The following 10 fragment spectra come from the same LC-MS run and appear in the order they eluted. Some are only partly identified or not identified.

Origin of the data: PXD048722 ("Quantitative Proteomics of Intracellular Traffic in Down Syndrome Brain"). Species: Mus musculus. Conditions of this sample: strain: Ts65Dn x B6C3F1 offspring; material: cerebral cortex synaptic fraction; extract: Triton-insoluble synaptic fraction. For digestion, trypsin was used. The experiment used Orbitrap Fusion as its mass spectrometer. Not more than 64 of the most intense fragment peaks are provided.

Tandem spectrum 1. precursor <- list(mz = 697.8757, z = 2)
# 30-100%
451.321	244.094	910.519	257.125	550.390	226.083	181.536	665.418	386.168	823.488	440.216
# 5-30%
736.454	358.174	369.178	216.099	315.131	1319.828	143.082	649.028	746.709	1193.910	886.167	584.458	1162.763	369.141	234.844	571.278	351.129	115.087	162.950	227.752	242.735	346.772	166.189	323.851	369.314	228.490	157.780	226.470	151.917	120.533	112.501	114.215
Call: [Acetyl]-NGTLSQSDVK[TMTpro]
Conf.: 0.90
Fragment ions: 451.321 y1+ | 550.390 y2+ | 665.418 y3+ | 315.131 b3+

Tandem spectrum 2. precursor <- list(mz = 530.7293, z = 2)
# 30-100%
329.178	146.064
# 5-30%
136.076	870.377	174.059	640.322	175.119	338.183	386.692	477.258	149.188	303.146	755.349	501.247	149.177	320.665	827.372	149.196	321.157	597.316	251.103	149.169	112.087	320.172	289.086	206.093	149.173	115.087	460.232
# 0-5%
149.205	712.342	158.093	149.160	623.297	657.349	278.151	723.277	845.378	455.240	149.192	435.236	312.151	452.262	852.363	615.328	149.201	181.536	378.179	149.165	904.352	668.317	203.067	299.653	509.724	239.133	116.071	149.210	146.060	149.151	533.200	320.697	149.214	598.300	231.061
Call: [Acetyl]-MDDYRYR
Conf.: 0.60
Fragment ions: 175.119 y1+ | 338.183 y2+ | 657.349 y4+ | 329.178 y4++ | 386.692 y5++ | 174.059 b1+ | 289.086 b2+ | 723.277 b5+ | 158.093 y1-NH3+ | 320.172 y2-H2O+ | 321.157 y2-NH3+ | 477.258 y3-NH3+ | 640.322 y4-NH3+ | 320.665 y4-NH3++ | 755.349 y5-NH3+ | 378.179 y5-NH3++ | 870.377 y6-NH3+ | 146.064 a1+ | 203.067 int(DD-CO) | 231.061 int(DD) | 112.087 Imm-R-NH3 | 136.076 Imm-Y

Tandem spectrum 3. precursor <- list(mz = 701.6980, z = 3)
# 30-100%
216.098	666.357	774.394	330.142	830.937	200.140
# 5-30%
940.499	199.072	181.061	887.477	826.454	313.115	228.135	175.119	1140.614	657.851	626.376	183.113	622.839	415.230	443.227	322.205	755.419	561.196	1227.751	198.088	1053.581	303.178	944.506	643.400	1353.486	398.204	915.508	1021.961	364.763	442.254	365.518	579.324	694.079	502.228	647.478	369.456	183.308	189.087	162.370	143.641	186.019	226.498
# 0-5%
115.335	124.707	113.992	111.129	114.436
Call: none found

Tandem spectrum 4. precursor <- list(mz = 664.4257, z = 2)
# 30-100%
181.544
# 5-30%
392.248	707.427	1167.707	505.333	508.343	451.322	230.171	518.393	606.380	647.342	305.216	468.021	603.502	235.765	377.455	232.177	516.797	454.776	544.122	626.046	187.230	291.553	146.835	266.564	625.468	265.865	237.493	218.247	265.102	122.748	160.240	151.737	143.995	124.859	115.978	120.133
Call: [TMTpro]-SLTTLGK[TMTpro]
Conf.: 0.80
Fragment ions: 451.322 y1+ | 508.343 y2+ | 392.248 b1+ | 505.333 b2+ | 606.380 b3+ | 707.427 b4+ | 305.216 intact tag

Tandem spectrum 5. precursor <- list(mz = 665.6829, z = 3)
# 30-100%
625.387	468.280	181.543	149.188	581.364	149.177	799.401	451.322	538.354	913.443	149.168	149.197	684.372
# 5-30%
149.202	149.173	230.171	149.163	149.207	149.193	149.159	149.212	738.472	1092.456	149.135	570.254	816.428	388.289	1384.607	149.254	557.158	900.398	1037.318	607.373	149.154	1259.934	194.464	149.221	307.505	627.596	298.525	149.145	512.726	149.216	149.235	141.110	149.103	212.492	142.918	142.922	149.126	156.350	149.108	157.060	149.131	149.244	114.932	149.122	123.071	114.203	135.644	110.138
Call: [TMTpro]-YICDNQDTISSK[TMTpro]
Conf.: 0.99
Fragment ions: 451.322 y1+ | 538.354 y2+ | 625.387 y3+ | 738.472 y4+ | 468.280 b1+ | 581.364 b2+ | 684.372 b3+ | 799.401 b4+ | 913.443 b5+ | 607.373 y3-H2O+

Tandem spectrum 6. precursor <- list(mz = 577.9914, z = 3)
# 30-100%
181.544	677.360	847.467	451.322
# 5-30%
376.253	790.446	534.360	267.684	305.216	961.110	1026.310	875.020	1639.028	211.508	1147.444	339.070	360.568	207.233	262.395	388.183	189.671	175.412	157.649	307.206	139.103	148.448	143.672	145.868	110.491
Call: [TMTpro]-AWDIGVSTM[Oxidation]K[TMTpro]
Conf.: 0.99
Fragment ions: 451.322 y1+ | 376.253 b1+ | 677.360 b3+ | 790.446 b4+ | 847.467 b5+ | 534.360 y2-CH4SO+ | 305.216 intact tag

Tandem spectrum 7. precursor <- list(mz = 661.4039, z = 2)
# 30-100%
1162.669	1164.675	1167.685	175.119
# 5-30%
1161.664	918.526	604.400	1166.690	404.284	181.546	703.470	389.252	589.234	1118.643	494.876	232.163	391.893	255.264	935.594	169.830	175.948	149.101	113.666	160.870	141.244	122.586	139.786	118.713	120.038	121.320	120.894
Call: [TMTpro]-VSLVTETLR
Conf.: 0.75
Fragment ions: 175.119 y1+ | 389.252 y3+ | 918.526 y8+ | 404.284 b1+ | 604.400 b3+ | 703.470 b4+

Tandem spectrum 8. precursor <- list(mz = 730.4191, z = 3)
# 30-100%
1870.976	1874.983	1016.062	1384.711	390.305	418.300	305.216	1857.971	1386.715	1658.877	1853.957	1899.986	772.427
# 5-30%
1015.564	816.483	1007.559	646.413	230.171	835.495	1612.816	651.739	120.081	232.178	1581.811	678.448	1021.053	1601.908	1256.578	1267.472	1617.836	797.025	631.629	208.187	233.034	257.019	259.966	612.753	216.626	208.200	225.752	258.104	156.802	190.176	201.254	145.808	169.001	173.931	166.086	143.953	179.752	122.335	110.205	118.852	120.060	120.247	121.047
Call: [TMTpro]-LLDTSFASSERLNK[TMTpro]
Conf.: 0.90
Fragment ions: 678.448 y3+ | 772.427 y11++ | 1658.877 y12+ | 418.300 b1+ | 646.413 b3+ | 816.483 b5-H2O+ | 390.305 a1+ | 120.081 Imm-F | 305.216 intact tag

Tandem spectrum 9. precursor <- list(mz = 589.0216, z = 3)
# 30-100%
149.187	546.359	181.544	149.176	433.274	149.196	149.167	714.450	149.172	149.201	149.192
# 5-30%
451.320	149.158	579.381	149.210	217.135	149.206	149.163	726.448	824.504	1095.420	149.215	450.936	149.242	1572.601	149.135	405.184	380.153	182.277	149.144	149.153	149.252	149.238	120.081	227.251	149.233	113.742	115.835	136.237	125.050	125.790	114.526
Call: [TMTpro]-GALPAVEPFQK[TMTpro]
Conf.: 0.85
Fragment ions: 451.320 y1+ | 579.381 y2+ | 726.448 y3+ | 433.274 b2+ | 546.359 b3+ | 714.450 b5+ | 120.081 Imm-F

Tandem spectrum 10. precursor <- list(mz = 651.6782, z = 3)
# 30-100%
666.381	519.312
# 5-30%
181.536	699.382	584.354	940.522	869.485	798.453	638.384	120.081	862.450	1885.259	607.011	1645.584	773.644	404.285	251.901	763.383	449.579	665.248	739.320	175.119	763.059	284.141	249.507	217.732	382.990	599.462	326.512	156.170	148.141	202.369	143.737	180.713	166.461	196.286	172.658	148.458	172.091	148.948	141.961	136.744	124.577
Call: unassigned